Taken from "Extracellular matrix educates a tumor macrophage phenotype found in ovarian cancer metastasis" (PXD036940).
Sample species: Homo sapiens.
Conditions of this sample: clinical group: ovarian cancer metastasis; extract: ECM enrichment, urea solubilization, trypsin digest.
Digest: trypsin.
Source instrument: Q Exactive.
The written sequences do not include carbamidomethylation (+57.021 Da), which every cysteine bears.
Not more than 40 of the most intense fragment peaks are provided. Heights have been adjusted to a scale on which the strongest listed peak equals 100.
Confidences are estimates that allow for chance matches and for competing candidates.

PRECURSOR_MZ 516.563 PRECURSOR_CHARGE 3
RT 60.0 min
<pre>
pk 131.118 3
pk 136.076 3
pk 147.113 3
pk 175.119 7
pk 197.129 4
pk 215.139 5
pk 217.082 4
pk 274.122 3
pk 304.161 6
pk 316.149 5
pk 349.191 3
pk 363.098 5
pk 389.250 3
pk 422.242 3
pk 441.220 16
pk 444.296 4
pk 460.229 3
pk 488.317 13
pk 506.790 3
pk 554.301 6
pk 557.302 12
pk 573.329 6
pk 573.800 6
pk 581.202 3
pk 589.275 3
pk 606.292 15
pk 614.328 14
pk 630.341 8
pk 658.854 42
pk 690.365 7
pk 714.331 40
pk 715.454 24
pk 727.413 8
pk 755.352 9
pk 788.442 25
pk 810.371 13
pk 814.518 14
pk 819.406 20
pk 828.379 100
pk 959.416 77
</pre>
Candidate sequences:
* LCSDLMNCLHER, probability 0.99
Chemical formula: C61H102N20O21S3
Explained intensity: 51%
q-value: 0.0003
Protein: Protein kinase C and casein kinase substrate in neurons protein 2 (PACSIN2, Q9UNF0)
Protein's organism: Homo sapiens
Peak annotations: y(1)+ (175.119); b(2)+ (274.122); y(2)+ (304.161); int(SDL) (316.149); int(CSD) (363.098); y(3)+ (441.220); y(4)+ (554.301); y(5)+ (714.331); y(6)-H2O+ (810.371); y(6)+ (828.379); y(7)+ (959.416)